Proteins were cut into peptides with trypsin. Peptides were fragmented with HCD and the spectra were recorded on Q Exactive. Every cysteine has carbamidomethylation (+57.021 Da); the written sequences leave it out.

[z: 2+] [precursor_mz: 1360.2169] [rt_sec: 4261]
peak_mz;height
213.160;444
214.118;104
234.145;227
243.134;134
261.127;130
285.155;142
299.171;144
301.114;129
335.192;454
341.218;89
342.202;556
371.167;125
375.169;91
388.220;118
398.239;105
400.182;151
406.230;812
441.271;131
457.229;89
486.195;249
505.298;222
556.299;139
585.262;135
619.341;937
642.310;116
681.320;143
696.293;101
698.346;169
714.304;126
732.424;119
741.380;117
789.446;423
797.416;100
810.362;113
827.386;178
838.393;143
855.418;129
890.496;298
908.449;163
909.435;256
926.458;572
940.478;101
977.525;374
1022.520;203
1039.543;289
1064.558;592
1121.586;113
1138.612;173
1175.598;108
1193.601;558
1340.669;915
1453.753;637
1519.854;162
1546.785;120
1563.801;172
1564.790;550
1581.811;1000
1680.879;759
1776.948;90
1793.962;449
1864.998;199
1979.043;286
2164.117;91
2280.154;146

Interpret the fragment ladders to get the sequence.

Precursor record: m/z 1360.2169 | charge 2+ | neutral mass 2718.419 Da.

y series, read from the C-terminus, starting from water plus a proton (19.018):
y2 234.145: +215.127 = a gap (could be K + S, in either order)
y3 335.192: +101.047 = T
y4 406.230: +71.038 = A
y5 505.298: +99.068 = V
y6 619.341: +114.043 = N
y7 732.424: +113.083 = L/I
y8 789.446: +57.022 = G
y9 890.496: +101.050 = T
y10 977.525: +87.029 = S
y11 1064.558: +87.033 = S
y12 1193.601: +129.043 = E
y13 1340.669: +147.068 = F
y14 1453.753: +113.084 = L/I
y15 1581.811: +128.058 = Q
y16 1680.879: +99.068 = V
y17 1793.962: +113.083 = L/I
y18 1864.998: +71.036 = A
y19 1979.043: +114.045 = N
y21 2164.117: +185.074 = a gap (could be A + N, or G + Q, in either order)
Intact peptide (MH+) less the final y ion: 555.31 = residues not identified by this step

b series (read from the N-terminus; start 1.007, a proton):
b2 213.160: +212.153 = a gap (could be L/I + V, in either order)
b3 342.202: +129.042 = E
b4 441.271: +99.069 = V
b5 556.299: +115.028 = D
b7 741.380: +185.081 = a gap (could be A + N, or G + Q, in either order)
b8 855.418: +114.038 = N
b9 926.458: +71.040 = A
b10 1039.543: +113.085 = L/I
b11 1138.612: +99.069 = V

The steps fix [212.153]EVD[185.081]NALVQLFESSTGLNVAT[215.127], where a mass stands for residues that they leave open. Each L may be isoleucine.

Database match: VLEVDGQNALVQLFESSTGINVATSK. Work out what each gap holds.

212.153 Da is VL, whose residues add up to 212.152.
185.081 Da is GQ, whose residues add up to 185.080.
215.127 Da is SK, whose residues add up to 215.127.
The peptide's calculated mass is 2718.408 Da.

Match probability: 99%
Peak assignments: 234.145 is y2 +SK, 335.192 is y3 +T, 406.230 is y4 +A, 505.298 is y5 +V, 619.341 is y6 +N, 732.424 is y7 +I, 789.446 is y8 +G, 890.496 is y9 +T, 977.525 is y10 +S, 1064.558 is y11 +S, 1193.601 is y12 +E, 1340.669 is y13 +F, 1453.753 is y14 +L, 1581.811 is y15 +Q, 1680.879 is y16 +V, 1793.962 is y17 +L, 1864.998 is y18 +A, 1979.043 is y19 +N, 2164.117 is y21 +GQ, 213.160 is b2 +VL, 342.202 is b3 +E, 441.271 is b4 +V, 556.299 is b5 +D, 741.380 is b7 +GQ, 855.418 is b8 +N, 926.458 is b9 +A, 1039.543 is b10 +L, 1138.612 is b11 +V, 388.220 is y4-H2O, 1175.598 is y12-H2O, 1563.801 is y15-H2O, 1564.790 is y15-NH3, 1776.948 is y17-NH3, 838.393 is b8-NH3, 908.449 is b9-H2O, 909.435 is b9-NH3, 1022.520 is b10-NH3, 1121.586 is b11-NH3, 214.118 is internal NV, 243.134 is internal LE, 285.155 is internal GIN, 299.171 is internal NAL, 301.114 is internal DGQ, 341.218 is internal LVQ, 371.167 is internal GQNA, 398.239 is internal NALV, 400.182 is internal VDGQ, 457.229 is internal LEVD